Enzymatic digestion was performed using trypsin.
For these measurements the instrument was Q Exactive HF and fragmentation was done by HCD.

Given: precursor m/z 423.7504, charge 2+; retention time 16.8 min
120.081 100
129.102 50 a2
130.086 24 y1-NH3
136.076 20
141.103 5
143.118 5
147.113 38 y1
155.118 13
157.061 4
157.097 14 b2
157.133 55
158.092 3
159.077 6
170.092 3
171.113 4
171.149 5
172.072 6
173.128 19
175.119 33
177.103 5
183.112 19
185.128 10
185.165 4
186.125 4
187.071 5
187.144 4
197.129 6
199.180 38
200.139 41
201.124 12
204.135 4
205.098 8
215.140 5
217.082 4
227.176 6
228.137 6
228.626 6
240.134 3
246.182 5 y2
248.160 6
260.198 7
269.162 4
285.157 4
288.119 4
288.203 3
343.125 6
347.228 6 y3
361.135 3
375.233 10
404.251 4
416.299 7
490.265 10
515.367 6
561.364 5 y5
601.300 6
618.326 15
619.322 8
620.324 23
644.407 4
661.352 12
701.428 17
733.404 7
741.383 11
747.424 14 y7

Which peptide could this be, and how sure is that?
{"VGETITVK": "99%"}

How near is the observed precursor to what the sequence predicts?
Against the calculated m/z of 423.7502, the error is +0.5 ppm.

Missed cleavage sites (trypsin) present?
Missed cleavages: none.

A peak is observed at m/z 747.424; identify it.
m/z 747.424, ion y7, the last 7 residues (GETITVK), charge 1+.

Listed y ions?
y1, y2, y3, y5 and y7.